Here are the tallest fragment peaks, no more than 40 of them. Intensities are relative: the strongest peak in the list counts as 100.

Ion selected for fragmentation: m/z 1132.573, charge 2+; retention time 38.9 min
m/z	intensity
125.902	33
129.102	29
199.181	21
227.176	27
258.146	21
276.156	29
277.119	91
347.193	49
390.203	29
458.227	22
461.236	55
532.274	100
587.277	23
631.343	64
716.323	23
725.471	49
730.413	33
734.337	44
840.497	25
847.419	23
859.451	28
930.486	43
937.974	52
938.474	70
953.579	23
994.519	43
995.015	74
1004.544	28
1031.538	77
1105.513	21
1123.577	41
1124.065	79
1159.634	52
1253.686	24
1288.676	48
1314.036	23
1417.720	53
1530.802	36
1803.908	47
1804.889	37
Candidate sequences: {"FEISQELEEKTAEVVANAEK": "99%"}
Molecular formula: C98H158N24O37; Calculated mass: 2263.1220 Da; Bonds covered: 15 of 19; Protein: Large ribosomal subunit protein eL8 (rpl7ae, P62426); Residues: 7-26; Taxon: Methanococcus maripaludis; Neutral mass: 2263.131 Da; Order taken from the database: F1-E2, S4-E6, E19-K20
What each peak is:
* 129.102 = y1-H2O
* 258.146 = y2-H2O
* 276.156 = y2
* 277.119 = b2
* 347.193 = y3
* 390.203 = b3
* 458.227 = internal-EISQ
* 461.236 = y4
* 532.274 = y5
* 587.277 = b5-H2O
* 631.343 = y6
* 716.323 = b6-H2O
* 730.413 = y7
* 734.337 = b6
* 847.419 = b7
* 859.451 = y8
* 930.486 = y9
* 937.974 = y17 2+
* 938.474 = y17 2+ isotope
* 994.519 = y18 2+
* 995.015 = y18 2+ isotope
* 1031.538 = y10
* 1105.513 = b9
* 1124.065 = precursor-NH3 2+
* 1159.634 = y11
* 1288.676 = y12
* 1417.720 = y13
* 1530.802 = y14
* 1803.908 = b16

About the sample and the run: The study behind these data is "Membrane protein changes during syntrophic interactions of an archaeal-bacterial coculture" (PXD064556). The study's record names Nitratidesulfovibrio vulgaris str. Hildenborough and Methanococcus maripaludis S2. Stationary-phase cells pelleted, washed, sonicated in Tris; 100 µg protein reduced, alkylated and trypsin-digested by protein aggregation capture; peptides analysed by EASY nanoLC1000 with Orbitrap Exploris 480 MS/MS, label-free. Recorded for this sample: treatment: monoculture; material: whole cells; medium: CCMA medium, anaerobic, 37 °C; time: stationary phase. Cleaved with trypsin. Recorded with HCD fragmentation (instrument: Orbitrap Exploris 480).